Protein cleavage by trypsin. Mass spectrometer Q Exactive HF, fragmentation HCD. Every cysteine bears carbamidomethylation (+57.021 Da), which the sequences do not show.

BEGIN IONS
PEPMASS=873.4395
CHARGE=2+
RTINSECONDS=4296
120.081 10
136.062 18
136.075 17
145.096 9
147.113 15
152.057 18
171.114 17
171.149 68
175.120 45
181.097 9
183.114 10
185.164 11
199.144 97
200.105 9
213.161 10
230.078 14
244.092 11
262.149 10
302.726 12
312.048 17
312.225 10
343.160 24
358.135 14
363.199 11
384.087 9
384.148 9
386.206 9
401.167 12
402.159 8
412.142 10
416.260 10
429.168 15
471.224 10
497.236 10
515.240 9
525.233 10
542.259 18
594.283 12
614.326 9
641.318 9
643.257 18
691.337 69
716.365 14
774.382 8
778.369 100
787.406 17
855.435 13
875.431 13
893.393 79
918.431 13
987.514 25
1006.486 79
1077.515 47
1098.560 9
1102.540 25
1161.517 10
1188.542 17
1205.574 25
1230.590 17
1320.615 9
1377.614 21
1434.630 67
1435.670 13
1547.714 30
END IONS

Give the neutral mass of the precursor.
Neutral mass: 1744.864 Da; formula: (m/z − 1.00728) × 2.

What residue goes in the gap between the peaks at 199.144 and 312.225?
The gap comes to 113.081. The residue that fits is leucine or isoleucine (L/I), residue mass 113.084.

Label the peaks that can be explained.
171.114 is internal IG; 171.149 is a2; 175.120 is y1; 185.164 is internal VI-CO; 199.144 is b2; 200.105 is internal QA; 213.161 is internal VI; 230.078 is internal GGD; 244.092 is internal DQ; 262.149 is y2; 312.225 is b3; 343.160 is internal IGGD; 358.135 is internal GGDQ; 363.199 is y3; 594.283 is y6; 691.337 is y7; 774.382 is y16++; 778.369 is y8; 893.393 is y9; 1006.486 is y10; 1077.515 is y11; 1188.542 is y12-NH3; 1205.574 is y12; 1320.615 is y13; 1377.614 is y14; 1434.630 is y15; 1547.714 is y16

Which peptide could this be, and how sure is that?
VVIGGDQALDSPSGSTSR
Estimated probability: 99%

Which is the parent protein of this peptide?
GHMP kinase C-terminal domain-containing protein (mvk-1, A0A8S4QD84, Caenorhabditis elegans), residues 2 to 19.

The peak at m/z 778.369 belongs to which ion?
The ion y8 accounts for m/z 778.369: the last 8 residues (SPSGSTSR), charge 1+.

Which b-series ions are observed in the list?
b2 and b3.